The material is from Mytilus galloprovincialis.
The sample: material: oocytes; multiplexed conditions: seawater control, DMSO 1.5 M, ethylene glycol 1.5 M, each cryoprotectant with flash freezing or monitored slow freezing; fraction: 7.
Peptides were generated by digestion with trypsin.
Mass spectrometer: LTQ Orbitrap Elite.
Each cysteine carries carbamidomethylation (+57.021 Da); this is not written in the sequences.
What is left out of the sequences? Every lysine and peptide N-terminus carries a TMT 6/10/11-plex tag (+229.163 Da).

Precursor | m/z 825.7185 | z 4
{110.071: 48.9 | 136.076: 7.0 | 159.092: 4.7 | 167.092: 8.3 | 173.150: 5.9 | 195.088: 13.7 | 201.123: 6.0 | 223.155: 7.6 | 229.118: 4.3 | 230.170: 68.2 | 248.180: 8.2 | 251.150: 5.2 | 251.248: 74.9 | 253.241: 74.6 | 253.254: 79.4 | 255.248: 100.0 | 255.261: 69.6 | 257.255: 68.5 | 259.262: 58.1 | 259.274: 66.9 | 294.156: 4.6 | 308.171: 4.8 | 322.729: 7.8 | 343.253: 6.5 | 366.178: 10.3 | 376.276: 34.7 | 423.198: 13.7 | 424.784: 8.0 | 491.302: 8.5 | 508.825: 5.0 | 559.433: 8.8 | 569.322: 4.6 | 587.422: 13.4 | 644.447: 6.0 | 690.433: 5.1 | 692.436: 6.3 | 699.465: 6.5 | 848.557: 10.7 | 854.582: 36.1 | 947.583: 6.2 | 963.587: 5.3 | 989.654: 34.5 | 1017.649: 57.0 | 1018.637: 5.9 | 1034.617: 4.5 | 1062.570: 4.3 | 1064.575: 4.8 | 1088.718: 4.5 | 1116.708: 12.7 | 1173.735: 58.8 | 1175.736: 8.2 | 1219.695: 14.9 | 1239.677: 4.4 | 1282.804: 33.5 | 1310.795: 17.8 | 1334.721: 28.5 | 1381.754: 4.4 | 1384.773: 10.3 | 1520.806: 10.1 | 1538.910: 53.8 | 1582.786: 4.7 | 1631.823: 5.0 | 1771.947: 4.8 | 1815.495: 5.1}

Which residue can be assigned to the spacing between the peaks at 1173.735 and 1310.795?
Gap of 137.060 observed, consistent with residue mass 137.059 for histidine (H).

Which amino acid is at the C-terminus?
Lysine, K.

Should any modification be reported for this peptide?
No modification to report.

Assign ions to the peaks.
376.276 y1 +K | 491.302 y2 +D | 848.557 y3 +K | 424.784 y3++ | 963.587 y4 +D | 1034.617 y5 +A | 1219.695 y7 +AN | 1334.721 y8 +D | 1520.806 y9 +W | 587.422 b1 +K | 644.447 b2 +G | 322.729 b2++ | 854.582 b4 +PI | 1017.649 b5 +Y | 1116.708 b6 +V | 1173.735 b7 +G | 1310.795 b8 +H | 1538.910 b10 +LD | 1631.823 y10-NH3 | 559.433 a1 | 989.654 a5 | 1088.718 a6 | 1282.804 a8 | 294.156 internal VGH | 308.171 internal GHL | 366.178 internal HLD | 423.198 internal GHLD | 110.071 imm. H | 136.076 imm. Y | 159.092 imm. W | 230.170 whole tag

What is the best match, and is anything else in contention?
KGPIYVGHLDIQWDANADKDK
How sure: confident